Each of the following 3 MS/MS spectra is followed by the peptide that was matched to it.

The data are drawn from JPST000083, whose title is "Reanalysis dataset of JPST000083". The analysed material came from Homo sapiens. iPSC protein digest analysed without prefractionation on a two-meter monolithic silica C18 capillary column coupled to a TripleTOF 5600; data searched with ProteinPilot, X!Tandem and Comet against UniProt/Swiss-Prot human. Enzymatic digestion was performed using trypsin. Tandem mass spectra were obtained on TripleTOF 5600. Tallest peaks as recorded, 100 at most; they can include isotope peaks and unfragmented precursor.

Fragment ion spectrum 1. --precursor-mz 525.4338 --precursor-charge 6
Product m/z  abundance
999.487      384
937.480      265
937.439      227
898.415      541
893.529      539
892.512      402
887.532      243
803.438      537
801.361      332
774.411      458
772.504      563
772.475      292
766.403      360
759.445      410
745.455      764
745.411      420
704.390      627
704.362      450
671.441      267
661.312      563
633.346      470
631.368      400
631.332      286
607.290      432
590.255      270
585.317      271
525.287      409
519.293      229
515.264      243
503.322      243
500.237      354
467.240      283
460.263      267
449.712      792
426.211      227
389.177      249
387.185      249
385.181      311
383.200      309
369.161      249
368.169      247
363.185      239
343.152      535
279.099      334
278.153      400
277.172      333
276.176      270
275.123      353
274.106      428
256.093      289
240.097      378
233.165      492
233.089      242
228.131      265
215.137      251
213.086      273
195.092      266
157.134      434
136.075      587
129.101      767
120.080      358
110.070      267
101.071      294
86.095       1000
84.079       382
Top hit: ALSDHHIYLEGTLLKPNM[Oxidation]VTPGHAC[Carbamidomethyl]TQK [90%]
PTMs: oxidation on M18 and carbamidomethylation on C25
Calculated monoisotopic mass: 3146.5641 Da
Cleavages seen: 7 of 27
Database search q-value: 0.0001
Explained peaks: 607.290 -> y5; 801.361 -> y7; 898.415 -> y8; 449.712 -> y8++; 999.487 -> y9; 500.237 -> y9++; 387.185 -> b4; 661.312 -> b6; 937.439 -> b8; 129.101 -> y1-H2O; 590.255 -> y5-NH3; 157.134 -> a2; 84.079 -> imm. K-NH3; 86.095 -> imm. L/I; 101.071 -> imm. Q; 110.070 -> imm. H; 136.075 -> imm. Y

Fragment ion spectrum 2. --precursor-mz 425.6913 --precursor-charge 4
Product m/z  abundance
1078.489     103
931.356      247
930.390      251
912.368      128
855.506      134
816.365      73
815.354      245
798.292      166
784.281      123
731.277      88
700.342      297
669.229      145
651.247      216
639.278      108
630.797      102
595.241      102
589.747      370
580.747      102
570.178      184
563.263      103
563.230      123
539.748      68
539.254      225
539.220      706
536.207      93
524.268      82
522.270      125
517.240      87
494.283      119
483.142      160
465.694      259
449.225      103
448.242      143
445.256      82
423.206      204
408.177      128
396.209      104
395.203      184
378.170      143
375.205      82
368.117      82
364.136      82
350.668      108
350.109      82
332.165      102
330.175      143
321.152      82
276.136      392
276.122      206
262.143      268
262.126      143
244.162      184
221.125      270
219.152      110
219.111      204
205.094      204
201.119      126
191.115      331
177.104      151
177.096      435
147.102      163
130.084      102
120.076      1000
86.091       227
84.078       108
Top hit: GFAFVTFDDHDSVDK [99%]
PTMs: none
Calculated monoisotopic mass: 1698.7526 Da
Cleavages seen: 11 of 14
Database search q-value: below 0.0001
Explained peaks: 262.143 -> y2; 448.242 -> y4; 563.263 -> y5; 350.668 -> y6++; 815.354 -> y7; 408.177 -> y7++; 930.390 -> y8; 465.694 -> y8++; 539.220 -> y9++; 589.747 -> y10++; 639.278 -> y11++; 205.094 -> b2; 276.136 -> b3; 423.206 -> b4; 522.270 -> b5; 130.084 -> y1-NH3; 912.368 -> y8-H2O; 580.747 -> y10-H2O++; 177.104 -> a2

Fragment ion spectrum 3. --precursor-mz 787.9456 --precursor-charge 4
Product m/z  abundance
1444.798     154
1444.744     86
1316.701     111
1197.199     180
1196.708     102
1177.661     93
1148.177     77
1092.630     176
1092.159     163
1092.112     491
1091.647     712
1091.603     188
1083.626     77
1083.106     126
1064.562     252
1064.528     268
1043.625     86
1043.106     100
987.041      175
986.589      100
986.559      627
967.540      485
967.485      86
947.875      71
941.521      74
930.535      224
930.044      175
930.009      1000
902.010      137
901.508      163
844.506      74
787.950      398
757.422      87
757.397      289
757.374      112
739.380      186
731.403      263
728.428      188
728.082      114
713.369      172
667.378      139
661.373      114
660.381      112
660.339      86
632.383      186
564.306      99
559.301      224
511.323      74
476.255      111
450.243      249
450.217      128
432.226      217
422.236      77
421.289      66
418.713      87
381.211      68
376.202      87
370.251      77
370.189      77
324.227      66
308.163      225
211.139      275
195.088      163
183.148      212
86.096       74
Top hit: GHLPPGPTPLPLLGNLLQLRPGALYSGLMR [90%]
PTMs: none
Calculated monoisotopic mass: 3147.7743 Da
Cleavages seen: 14 of 29
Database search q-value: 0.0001
Explained peaks: 967.485 -> y9; 1064.562 -> y10; 667.378 -> y12++; 901.508 -> y16++; 930.009 -> y17++; 986.559 -> y18++; 728.082 -> y20+++; 1148.177 -> y21++; 1196.708 -> y22++; 947.875 -> y27+++; 195.088 -> b2; 559.301 -> b6; 757.397 -> b8; 967.540 -> b10; 1177.661 -> b12; 731.403 -> b15++; 844.506 -> b17++; 1043.106 -> b20++; 1091.647 -> b21++; 1316.701 -> y12-NH3; 1083.106 -> y20-NH3++; 739.380 -> b8-H2O; 1444.798 -> b15-NH3; 787.950 -> parent++++; 324.227 -> internal-LPL; 86.096 -> imm. L/I; 902.010 -> y16++ isotope; 1197.199 -> y22++ isotope